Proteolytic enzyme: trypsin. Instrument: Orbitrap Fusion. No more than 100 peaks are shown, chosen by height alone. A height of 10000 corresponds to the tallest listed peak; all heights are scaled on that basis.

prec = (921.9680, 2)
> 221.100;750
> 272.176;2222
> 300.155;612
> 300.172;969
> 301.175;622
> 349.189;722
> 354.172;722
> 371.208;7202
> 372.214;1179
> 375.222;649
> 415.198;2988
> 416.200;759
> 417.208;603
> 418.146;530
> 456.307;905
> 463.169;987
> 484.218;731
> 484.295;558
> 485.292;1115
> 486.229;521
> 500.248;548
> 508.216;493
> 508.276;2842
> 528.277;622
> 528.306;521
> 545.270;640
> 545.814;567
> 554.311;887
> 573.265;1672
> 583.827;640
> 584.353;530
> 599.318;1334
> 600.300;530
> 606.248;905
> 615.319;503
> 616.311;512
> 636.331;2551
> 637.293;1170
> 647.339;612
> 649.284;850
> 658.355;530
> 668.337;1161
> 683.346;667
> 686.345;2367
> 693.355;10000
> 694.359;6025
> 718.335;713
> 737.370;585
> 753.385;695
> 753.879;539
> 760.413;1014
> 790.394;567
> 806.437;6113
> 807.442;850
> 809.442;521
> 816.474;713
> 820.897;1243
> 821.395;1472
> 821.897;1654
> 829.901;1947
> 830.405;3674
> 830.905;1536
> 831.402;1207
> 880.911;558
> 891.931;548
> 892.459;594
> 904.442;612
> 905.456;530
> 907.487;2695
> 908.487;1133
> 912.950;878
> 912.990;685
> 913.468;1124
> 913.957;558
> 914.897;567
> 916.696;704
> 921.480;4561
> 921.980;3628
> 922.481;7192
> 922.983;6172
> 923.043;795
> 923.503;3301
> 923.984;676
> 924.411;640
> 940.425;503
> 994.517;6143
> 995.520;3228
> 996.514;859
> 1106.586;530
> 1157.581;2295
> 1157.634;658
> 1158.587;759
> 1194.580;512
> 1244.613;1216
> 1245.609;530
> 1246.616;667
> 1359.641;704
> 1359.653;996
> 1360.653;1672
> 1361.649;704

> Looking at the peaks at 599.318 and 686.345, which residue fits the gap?
For a gap of 87.027, the match is serine (S), with residue mass 87.032.

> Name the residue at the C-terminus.
Lysine (K)

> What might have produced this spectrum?
#1 AIWIDSYSTIGGADFVK: 0.99

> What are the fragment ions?
693.355 [y7], 371.208 [b3], 994.517 [y10], 806.437 [y8], 694.359 [y7 isotope], 830.405 [y15++ isotope], 995.520 [y10 isotope], 415.198 [internal-WID], 508.276 [y4], 907.487 [y9], 636.331 [y6], 686.345 [b6], 1157.581 [y11], 272.176 [internal-IW-CO], 829.901 [y15++], 821.897 [y15-NH3++ isotope], 830.905 [y15++ 2nd isotope], 821.395 [y15-NH3++], 599.318 [b5], 820.897 [y15-H2O++], 1244.613 [y12], 831.402 [y15++ 3rd isotope], 372.214 [b3 isotope], 668.337 [b6-H2O], 908.487 [y9 isotope], 300.172 [internal-IW], 807.442 [y8 isotope], 416.200 [internal-WID isotope], 1158.587 [y11 isotope], 1359.641 [y13], 1246.616 [b12-H2O], 528.277 [internal-IWID], 484.295 [b4], 658.355 [a6], 1245.609 [y12 isotope]

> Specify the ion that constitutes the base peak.
Assignment for m/z 693.355: y7, i.e. the last 7 residues (GGADFVK), charge 1+.

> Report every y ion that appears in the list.
y4, y6, y7, y8, y9, y10, y11, y12, y13 and y15.

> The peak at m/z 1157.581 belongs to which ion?
m/z 1157.581 is assigned as y11, that is, the last 11 residues (YSTIGGADFVK), charge 1+.

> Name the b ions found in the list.
b3, b4, b5 and b6.